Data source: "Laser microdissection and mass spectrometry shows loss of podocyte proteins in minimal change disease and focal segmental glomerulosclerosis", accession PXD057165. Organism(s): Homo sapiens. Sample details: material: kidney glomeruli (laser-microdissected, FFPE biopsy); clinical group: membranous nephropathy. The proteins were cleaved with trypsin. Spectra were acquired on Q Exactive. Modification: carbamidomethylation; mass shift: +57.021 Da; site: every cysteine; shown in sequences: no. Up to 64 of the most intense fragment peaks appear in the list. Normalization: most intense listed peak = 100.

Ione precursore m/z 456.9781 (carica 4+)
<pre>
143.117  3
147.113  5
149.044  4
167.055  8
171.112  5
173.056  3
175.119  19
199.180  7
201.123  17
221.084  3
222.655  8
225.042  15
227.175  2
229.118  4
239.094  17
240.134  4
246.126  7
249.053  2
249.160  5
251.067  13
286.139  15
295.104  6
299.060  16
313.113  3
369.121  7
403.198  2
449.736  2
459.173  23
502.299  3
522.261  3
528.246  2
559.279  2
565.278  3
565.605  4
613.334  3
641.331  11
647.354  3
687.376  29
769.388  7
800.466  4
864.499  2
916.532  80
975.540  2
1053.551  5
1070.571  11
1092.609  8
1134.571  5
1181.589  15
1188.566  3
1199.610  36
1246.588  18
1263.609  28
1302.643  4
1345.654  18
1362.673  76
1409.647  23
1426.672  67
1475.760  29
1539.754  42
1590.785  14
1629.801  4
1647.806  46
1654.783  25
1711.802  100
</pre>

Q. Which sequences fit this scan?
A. LGDLYEEEM[Oxidation]RELRR (0.99)

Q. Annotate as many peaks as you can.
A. [(143.117, "a2"), (171.112, "b2"), (175.119, "y1"), (222.655, "y3++"), (286.139, "b3"), (559.279, "y8-NH3++"), (1070.571, "y8-CH4SO"), (1134.571, "y8"), (1199.610, "y9-CH4SO"), (1246.588, "y9-NH3"), (1263.609, "y9"), (1362.673, "y10-CH4SO"), (1409.647, "y10-NH3"), (1426.672, "y10"), (1475.760, "y11-CH4SO"), (1539.754, "y11"), (1590.785, "y12-CH4SO"), (1647.806, "y13-CH4SO"), (1654.783, "y12"), (1711.802, "y13")]

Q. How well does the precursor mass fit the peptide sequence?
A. Calculation gives m/z 456.9782, hence an error of -0.2 ppm.

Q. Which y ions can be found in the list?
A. y1, y3, y8, y9, y10, y11, y12 and y13.

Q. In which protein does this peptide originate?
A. Vimentin (VIM, P08670), residues 146 to 159.

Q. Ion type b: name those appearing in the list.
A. b2 and b3.